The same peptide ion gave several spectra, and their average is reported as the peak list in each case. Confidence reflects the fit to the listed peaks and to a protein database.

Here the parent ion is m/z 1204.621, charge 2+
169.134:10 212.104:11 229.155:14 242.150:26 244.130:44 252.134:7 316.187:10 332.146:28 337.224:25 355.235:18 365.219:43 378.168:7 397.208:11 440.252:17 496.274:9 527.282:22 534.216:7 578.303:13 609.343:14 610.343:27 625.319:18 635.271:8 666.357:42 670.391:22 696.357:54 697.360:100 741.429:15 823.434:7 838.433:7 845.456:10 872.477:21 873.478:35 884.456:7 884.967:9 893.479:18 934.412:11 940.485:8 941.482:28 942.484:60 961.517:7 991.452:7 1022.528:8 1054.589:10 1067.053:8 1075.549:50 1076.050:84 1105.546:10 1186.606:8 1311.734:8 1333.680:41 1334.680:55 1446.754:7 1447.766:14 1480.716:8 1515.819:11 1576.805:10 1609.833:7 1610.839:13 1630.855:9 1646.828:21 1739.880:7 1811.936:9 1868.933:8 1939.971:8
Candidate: LQILAD(+15.99)EYLPVDEGGIPHDGLK
Conf.: 90%
Close rivals: none close
Elemental formula: C108H170N26O36 | Share of listed intensity explained: 26% | Backbone bonds with an ion: 9 of 21 | Residues the ladder does not order: L1-Q2, L4-D6, P10-D12, G14-I16, P17-K22
Annotation:
b2 242.150
b3-H2O 337.224
b3 355.235
y6 666.357
b6 670.391
y9 893.479
y10 1022.528
b9 1075.549
y13 1333.680
y13 isotope 1334.680
y14 1446.754
y15 1609.833
y15 isotope 1610.839

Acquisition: The sample material stems from Escherichia coli. Acquired with HCD fragmentation.